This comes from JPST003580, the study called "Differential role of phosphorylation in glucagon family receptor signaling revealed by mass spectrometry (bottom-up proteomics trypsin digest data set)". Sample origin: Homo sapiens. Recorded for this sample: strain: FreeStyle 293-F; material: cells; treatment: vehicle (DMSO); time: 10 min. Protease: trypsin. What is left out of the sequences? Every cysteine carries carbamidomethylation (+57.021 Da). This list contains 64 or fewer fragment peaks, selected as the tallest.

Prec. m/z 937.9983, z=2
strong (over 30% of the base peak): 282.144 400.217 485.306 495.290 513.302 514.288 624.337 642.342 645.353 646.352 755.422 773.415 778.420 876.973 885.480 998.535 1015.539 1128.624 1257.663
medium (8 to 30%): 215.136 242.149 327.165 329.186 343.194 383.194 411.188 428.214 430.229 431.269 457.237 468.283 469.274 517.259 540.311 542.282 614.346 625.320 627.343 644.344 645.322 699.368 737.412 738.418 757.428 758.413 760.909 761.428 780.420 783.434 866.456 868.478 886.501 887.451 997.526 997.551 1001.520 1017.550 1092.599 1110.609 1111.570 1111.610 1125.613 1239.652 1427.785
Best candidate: unidentified
Neutral mass: 1873.982 Da